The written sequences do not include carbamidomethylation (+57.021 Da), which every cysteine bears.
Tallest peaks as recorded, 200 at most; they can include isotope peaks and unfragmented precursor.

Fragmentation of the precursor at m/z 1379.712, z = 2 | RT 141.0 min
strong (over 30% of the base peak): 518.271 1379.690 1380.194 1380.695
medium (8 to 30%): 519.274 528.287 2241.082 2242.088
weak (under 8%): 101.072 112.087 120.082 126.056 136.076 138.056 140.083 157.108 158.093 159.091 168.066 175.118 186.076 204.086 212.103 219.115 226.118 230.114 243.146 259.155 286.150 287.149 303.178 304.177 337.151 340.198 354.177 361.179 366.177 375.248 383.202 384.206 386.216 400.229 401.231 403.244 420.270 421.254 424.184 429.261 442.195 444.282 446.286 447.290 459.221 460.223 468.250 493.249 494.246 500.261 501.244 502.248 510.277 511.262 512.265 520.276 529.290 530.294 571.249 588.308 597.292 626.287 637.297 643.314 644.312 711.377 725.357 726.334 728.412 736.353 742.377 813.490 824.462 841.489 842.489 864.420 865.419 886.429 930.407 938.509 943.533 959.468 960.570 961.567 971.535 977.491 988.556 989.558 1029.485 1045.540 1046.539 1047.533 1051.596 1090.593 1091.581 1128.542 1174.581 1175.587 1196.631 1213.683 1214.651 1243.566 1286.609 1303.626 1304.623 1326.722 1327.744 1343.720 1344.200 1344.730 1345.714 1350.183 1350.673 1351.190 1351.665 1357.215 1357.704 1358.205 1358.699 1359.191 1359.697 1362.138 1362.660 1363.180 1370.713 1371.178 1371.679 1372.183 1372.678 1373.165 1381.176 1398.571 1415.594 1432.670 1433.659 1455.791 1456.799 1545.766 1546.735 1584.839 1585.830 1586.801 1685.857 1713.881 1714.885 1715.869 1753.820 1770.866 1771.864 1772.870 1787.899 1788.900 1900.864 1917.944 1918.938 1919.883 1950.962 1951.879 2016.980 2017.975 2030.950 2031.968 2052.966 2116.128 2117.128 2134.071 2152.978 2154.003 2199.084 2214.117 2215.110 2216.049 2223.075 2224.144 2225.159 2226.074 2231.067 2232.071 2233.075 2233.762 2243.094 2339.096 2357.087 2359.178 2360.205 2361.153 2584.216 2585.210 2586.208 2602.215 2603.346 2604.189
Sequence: RFVDPLLFPQLEEEGFVVDQPQR
Assignment confidence: 0.99
PTMs: none; Elemental formula: C127H192N32O37; Calculated mass: 2757.4126 Da; Bonds covered: 16 of 22; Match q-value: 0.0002
Peak identities: imm. Q 101.072; imm. R-NH3 112.087; imm. F 120.082; y1-H2O 157.108; y1-NH3 158.093; y1 175.118; internal PQ 226.118; y2-NH3 286.150; b2-NH3 287.149; y2 303.178; b2 304.177; internal QPQ 354.177; a3 375.248; y3-NH3 383.202; y3-NH3 13C 384.206; b3-NH3 386.216; y3 400.229; y3 13C 401.231; b3 403.244; internal FVDP 459.221; internal FVDP 13C 460.223; b4-H2O 500.261; b4-NH3 501.244; b4-NH3 13C 502.248; y4-H2O 510.277; y4-NH3 511.262; y4-NH3 13C 512.265; b4 518.271; b4 13C 519.274; b4 13C2 520.276; y4 528.287; y4 13C 529.290; y4 13C2 530.294; y5-NH3 626.287; y5 643.314; y5 13C 644.312; b6-NH3 711.377; y6-NH3 725.357; internal PQLEEE 726.334; b6 728.412; y6 742.377; b7-NH3 824.462; b7 841.489; b7 13C 842.489; y16^2 959.468; a8 960.570; a8 13C 961.567; b8-NH3 971.535; b8 988.556; b8 13C 989.558; y9 1045.540; y9 13C 1046.539; y10 1174.581; y10 13C 1175.587; y11-NH3 1286.609; y11 1303.626; y11 13C 1304.623; precursor-H2O^2 1370.713; y12 1432.670; b12 1455.791; b12 13C 1456.799; b13 1584.839; b13 13C 1585.830; b14 1713.881; b14 13C 1714.885; y15-NH3 1753.820; y15 1770.866; y15 13C 1771.864; y15 13C2 1772.870; b19-NH3 2214.117; b19-NH3 13C 2215.110; b20 2359.178

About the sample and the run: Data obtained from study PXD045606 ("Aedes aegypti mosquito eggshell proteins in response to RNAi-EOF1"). In terms of species, the sample is from Aedes aegypti aegypti. Eggshells enriched by Dounce homogenization and filtration, extracted in 6 M guanidine HCl, ethanol precipitated, run 1 cm into SDS-PAGE gel, in-gel trypsin/LysC digestion, Q Exactive Plus nanoESI LC-MS/MS. Experimental condition: material: eggshell from mature ovarian follicles; extract: 6 M guanidine hydrochloride extraction, gel band; time: 4 days after blood meal. The proteins underwent trypsin digestion. The data come from Q Exactive Plus.